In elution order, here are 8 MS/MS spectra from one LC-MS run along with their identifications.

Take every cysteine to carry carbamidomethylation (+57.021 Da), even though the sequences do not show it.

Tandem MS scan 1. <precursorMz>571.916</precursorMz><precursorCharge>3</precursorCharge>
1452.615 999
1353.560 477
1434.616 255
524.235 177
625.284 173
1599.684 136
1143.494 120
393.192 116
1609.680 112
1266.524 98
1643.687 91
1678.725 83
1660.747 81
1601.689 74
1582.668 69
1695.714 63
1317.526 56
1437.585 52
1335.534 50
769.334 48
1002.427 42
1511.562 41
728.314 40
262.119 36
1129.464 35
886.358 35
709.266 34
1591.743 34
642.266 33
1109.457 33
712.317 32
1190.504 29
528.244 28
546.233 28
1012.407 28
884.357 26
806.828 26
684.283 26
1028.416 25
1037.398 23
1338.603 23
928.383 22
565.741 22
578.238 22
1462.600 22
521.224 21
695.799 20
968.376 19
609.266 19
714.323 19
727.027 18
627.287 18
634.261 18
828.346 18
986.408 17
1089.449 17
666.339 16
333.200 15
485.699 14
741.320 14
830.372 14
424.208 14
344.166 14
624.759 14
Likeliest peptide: NFVSHTGSDGSTMSMR
Assignment confidence: 0.99
Calculated monoisotopic mass: 1712.7247 Da
Cleavages seen: 12 of 15
Precursor neutral mass: 1712.726 Da
Fragment ions: 1452.615 is y14, 1353.560 is y13, 1434.616 is y14-18, 524.235 is y4, 625.284 is y5, 1599.684 is y15, 393.192 is y3, 1266.524 is y12, 1582.668 is y15-17, 1335.534 is y13-18, 769.334 is y7, 1002.427 is b10, 262.119 is b2, 1129.464 is y11, 712.317 is y6, 1190.504 is b12, 884.357 is y8, 1028.416 is y10, 928.383 is b9-17, 695.799 is b14-18^2+, 1089.449 is b11, 830.372 is b8, 344.166 is b3-17, 624.759 is y12-18^2+

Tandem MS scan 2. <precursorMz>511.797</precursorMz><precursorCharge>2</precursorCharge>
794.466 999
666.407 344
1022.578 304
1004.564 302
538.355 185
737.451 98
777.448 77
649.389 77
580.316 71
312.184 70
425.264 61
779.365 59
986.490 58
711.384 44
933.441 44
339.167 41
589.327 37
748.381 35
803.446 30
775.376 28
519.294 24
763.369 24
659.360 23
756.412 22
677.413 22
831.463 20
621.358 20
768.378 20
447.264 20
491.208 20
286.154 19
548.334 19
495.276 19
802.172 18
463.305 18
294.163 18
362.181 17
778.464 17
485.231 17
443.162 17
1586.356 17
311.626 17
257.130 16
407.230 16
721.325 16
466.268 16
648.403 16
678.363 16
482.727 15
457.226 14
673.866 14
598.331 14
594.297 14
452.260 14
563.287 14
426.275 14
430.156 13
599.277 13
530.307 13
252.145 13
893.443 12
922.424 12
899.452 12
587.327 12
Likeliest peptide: EVGAQLLHR
Assignment confidence: 0.99
Calculated monoisotopic mass: 1021.5669 Da
Cleavages seen: 7 of 8
Precursor neutral mass: 1021.579 Da
Fragment ions: 794.466 is y7, 666.407 is y5, 1022.578 is precursor, 538.355 is y4, 737.451 is y6, 777.448 is y7-17, 649.389 is y5-17, 580.316 is b6-18, 312.184 is y2, 425.264 is y3, 339.167 is b4-18, 447.264 is y8^2+, 485.231 is b5, 598.331 is b6, 426.275 is int(AQLL)

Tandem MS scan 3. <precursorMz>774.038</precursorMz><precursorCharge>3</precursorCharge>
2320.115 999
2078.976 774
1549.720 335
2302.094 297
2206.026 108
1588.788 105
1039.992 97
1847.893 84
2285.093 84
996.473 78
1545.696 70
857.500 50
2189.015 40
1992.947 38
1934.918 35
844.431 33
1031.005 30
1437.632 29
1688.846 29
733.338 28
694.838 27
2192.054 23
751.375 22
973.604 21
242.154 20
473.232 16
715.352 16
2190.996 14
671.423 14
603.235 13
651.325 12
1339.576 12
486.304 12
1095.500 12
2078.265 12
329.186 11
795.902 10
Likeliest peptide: LQSGSCVSLSEDAEGEGKPTLR
Assignment confidence: 0.99
Calculated monoisotopic mass: 2319.1013 Da
Cleavages seen: 12 of 21
Precursor neutral mass: 2319.092 Da
Fragment ions: 2320.115 is precursor, 2078.976 is y20, 1588.788 is y15, 1039.992 is y20^2+, 1847.893 is y17, 996.473 is y19^2+, 857.500 is y8, 2189.015 is y21-18, 1934.918 is y18, 844.431 is y16^2+, 694.838 is y13^2+, 751.375 is y14^2+, 242.154 is b2, 473.232 is b5, 671.423 is y6, 651.325 is y12^2+, 486.304 is y4, 1095.500 is y21-17^2+, 329.186 is b3

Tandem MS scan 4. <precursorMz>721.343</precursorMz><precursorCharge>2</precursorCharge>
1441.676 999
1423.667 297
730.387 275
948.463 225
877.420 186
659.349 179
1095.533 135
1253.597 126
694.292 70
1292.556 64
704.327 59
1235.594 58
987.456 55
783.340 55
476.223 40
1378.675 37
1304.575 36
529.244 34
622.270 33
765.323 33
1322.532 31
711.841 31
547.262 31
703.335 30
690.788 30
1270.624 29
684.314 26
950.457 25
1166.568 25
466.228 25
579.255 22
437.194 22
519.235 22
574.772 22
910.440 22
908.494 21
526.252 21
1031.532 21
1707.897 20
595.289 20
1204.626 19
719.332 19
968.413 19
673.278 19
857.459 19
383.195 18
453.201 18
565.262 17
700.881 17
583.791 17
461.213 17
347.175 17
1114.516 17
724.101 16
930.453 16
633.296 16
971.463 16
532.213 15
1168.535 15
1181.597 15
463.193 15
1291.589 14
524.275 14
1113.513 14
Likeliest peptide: TSSAFAM(ox)AGQDALR
Assignment confidence: 0.99
Calculated monoisotopic mass: 1440.6667 Da
Cleavages seen: 8 of 13
Precursor neutral mass: 1440.671 Da
Fragment ions: 1441.676 is precursor, 730.387 is y7, 948.463 is y9, 877.420 is y8, 659.349 is y6, 1095.533 is y10, 1253.597 is y12, 694.292 is b7-18, 1235.594 is y12-18, 783.340 is b8, 476.223 is b5-18, 765.323 is b8-18, 547.262 is b6-18, 1166.568 is y11, 466.228 is y9-17^2+, 574.772 is y11-18^2+, 1031.532 is y10-64, 968.413 is b10, 565.262 is b6, 583.791 is y11^2+, 930.453 is y9-18

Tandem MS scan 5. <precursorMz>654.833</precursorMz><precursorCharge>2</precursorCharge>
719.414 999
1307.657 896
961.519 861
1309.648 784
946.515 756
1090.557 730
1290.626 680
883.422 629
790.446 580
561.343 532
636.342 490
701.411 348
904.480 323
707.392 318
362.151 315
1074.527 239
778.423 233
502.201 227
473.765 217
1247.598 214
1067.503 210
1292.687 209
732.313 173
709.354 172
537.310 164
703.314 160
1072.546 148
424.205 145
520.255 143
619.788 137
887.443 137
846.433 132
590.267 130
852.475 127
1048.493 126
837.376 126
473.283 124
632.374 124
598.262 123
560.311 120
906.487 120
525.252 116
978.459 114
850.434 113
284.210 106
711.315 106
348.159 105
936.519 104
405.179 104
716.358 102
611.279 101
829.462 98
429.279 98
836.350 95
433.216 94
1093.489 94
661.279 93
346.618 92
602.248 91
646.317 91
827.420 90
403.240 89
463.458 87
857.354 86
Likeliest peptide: AFEGNASAPGFIK
Assignment confidence: 0.99
Calculated monoisotopic mass: 1307.6510 Da
Cleavages seen: 7 of 12
Precursor neutral mass: 1307.651 Da
Fragment ions: 719.414 is y7, 961.519 is y10, 1090.557 is y11, 790.446 is y8, 561.343 is y5, 701.411 is y7-18, 904.480 is y9, 502.201 is b5-17, 1072.546 is y11-18, 590.267 is b6, 632.374 is y6, 348.159 is b3, 405.179 is b4, 646.317 is precursor-17^2+

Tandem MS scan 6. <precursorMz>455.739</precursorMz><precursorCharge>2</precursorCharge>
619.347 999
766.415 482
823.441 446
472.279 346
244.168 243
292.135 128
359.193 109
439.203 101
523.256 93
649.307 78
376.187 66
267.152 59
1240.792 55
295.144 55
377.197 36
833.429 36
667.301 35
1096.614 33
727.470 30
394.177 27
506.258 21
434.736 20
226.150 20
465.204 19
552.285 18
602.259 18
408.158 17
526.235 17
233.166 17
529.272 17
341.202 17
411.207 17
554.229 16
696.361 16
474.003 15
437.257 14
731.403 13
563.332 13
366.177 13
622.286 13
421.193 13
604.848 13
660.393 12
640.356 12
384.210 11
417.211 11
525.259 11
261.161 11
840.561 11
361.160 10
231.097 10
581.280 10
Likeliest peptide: SGFFIDPK
Assignment confidence: 0.99
Calculated monoisotopic mass: 909.4596 Da
Cleavages seen: 6 of 7
Precursor neutral mass: 909.463 Da
Fragment ions: 619.347 is y5, 766.415 is y6, 823.441 is y7, 472.279 is y4, 244.168 is y2, 292.135 is b3, 359.193 is y3, 439.203 is b4, 523.256 is int(FFID), 649.307 is b6-18, 376.187 is int(FID), 267.152 is int(FF-28), 295.144 is int(FF), 667.301 is b6, 552.285 is b5, 233.166 is int(FI-28), 411.207 is a4, 421.193 is b4-18, 261.161 is int(FI)

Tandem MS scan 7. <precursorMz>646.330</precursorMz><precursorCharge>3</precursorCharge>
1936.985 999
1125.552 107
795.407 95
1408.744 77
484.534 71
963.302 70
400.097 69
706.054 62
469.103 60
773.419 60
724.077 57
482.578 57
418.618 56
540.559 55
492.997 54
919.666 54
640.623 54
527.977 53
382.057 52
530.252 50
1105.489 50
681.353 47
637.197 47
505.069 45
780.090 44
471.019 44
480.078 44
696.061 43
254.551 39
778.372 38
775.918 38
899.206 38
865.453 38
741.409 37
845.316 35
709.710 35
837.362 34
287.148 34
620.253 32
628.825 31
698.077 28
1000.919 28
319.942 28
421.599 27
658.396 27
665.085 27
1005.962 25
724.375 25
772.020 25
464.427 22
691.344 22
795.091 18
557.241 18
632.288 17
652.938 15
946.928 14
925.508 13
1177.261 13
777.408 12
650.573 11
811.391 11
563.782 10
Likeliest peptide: DYLHVIASDKNTYELR
Assignment confidence: 0.90
Calculated monoisotopic mass: 1935.9690 Da
Cleavages seen: 6 of 15
Precursor neutral mass: 1935.968 Da
Fragment ions: 1936.985 is precursor, 1125.552 is y9, 795.407 is y6, 1408.744 is y12, 773.419 is y13^2+, 681.353 is y5, 778.372 is y6-17, 741.409 is b6, 628.825 is b11^2+, 777.408 is y6-18

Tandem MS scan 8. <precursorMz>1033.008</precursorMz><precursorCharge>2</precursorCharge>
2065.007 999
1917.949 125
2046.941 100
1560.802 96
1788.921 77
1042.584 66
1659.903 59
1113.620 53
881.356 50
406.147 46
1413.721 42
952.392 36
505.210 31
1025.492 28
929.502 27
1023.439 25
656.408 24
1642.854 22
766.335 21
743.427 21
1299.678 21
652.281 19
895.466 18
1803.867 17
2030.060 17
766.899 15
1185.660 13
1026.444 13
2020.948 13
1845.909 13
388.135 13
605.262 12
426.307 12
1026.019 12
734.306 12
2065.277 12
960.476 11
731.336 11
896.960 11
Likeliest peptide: KVVVTESGELAADNFVEEE
Assignment confidence: 0.99
Calculated monoisotopic mass: 2063.9899 Da
Cleavages seen: 13 of 18
Precursor neutral mass: 2064.001 Da
Fragment ions: 2065.007 is precursor, 1917.949 is b18, 1560.802 is b15, 1788.921 is b17, 1042.584 is b10, 1113.620 is b11, 881.356 is y7, 406.147 is y3, 1413.721 is b14, 952.392 is y8, 505.210 is y4, 929.502 is b9, 1023.439 is y9, 656.408 is b6, 1642.854 is b16-17, 766.335 is y6, 743.427 is b7, 1299.678 is b13, 652.281 is y5, 388.135 is y3-18, 426.307 is b4

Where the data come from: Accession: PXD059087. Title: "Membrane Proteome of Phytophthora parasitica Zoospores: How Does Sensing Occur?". The origin of the sample is Phytophthora nicotianae. The study asks which membrane proteins of Phytophthora parasitica zoospores could mediate environmental sensing, and whether they are polarized between flagella and cell body. Flagella and cell bodies were separated by vortexing, enriched for membrane proteins, gel-fractionated into bands and analysed by label-free LC-MS/MS in four biological replicates per fraction. Sample conditions: material: zoospore flagella membrane fraction; time: zoospore stage; medium: V8 liquid medium, then 2% water agar for 7 days, zoospores released in water; extract: membrane-enriched (Mem-PER), SDS-PAGE gel band in-gel tryptic digest. For digestion, trypsin was used. The instrument was timsTOF Pro.